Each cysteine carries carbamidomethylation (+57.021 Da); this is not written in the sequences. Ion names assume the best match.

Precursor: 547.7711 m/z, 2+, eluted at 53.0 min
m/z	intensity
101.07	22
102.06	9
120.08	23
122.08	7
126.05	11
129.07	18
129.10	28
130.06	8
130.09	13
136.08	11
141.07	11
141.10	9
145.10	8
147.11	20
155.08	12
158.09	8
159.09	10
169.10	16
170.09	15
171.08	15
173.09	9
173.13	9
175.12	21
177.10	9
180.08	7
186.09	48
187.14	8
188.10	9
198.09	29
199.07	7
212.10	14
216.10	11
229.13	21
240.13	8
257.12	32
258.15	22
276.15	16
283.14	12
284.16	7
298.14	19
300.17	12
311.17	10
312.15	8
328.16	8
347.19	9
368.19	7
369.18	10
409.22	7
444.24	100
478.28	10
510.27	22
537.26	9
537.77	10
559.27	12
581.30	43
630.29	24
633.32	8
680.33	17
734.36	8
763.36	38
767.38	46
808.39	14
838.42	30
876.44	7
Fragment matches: 101.07 a2, 129.07 b2, 136.08 immonium Y, 158.09 a3, 159.09 immonium W, 175.12 y1, 186.09 b3, 229.13 a4, 257.12 b4, 300.17 a5, 328.16 b5, 409.22 y3, 510.27 y4, 581.30 y5, 767.38 y6, 838.42 y7
Leading candidate: AGGAAWATAYR
Probability correct: 99%
Other contenders: nothing close
Mods: none
Cleavages seen: 8 of 10
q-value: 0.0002
Residues the ladder does not order: A1-G2, A9-Y10
Probably mixed in: QSIGFDPAEK, 2+, precursor 546.27. Ions: 147.11 y1, 216.10 b2, 276.15 y2, 347.19 y3, 444.24 y4, 559.27 y5, 763.36 y7, 876.44 y8

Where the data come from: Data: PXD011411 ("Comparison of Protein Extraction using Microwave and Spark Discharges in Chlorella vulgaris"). The sample was prepared from Chlorella vulgaris. The sample: material: whole cells; treatment: spark discharge; extract: pellet; time: directly processed. For digestion, trypsin was used. Peptides were fragmented with HCD and the spectra were recorded on Q Exactive.